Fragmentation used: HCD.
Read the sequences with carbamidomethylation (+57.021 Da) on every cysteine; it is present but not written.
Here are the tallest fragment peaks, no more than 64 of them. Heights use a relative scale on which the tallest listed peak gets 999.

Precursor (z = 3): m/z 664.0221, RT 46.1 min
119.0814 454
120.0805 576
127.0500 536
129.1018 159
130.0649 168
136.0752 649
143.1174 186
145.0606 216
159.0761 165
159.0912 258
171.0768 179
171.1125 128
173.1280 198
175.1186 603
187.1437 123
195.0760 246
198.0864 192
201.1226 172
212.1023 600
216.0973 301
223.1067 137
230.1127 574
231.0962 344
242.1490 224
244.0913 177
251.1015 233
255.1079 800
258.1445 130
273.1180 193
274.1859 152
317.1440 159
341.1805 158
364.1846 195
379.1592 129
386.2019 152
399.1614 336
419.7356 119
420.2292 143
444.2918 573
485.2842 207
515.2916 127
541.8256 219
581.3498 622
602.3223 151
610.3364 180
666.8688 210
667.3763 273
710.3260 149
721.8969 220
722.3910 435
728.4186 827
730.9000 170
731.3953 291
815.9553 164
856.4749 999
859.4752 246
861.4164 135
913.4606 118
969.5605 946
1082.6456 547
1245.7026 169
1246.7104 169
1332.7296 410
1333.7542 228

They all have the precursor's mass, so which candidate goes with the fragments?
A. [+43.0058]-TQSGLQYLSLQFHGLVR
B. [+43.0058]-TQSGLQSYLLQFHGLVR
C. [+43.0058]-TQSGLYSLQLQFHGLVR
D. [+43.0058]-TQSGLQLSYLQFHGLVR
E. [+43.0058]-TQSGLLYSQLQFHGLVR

(B)

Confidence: almost certain, 99%
Matched peaks: {"immonium F": 120.0805, "immonium Y": 136.0752, "internal GL-CO": 143.1174, "b1": 145.0606, "internal GL": 171.1125, "y1": 175.1186, "internal QS-H2O": 198.0864, "internal QS": 216.0973, "internal SY-CO": 223.1067, "internal LQ": 242.1490, "internal SY": 251.1015, "b2-H2O": 255.1079, "internal SGL": 258.1445, "b2": 273.1180, "y2": 274.1859, "internal SYL": 364.1846, "internal QSY": 379.1592, "internal QSGL": 386.2019, "b4-H2O": 399.1614, "y7-NH3++": 420.2292, "y4": 444.2918, "y8++": 485.2842, "y9++": 541.8256, "y5": 581.3498, "y11++": 666.8688, "y11++ isotope": 667.3763, "y12-H2O++": 721.8969, "y12-NH3++": 722.3910, "y6": 728.4186, "y12++": 730.9000, "y12++ isotope": 731.3953, "y14++": 815.9553, "y7": 856.4749, "y15++": 859.4752, "y8": 969.5605, "y9": 1082.6456, "y10": 1245.7026, "y10 isotope": 1246.7104, "y11": 1332.7296}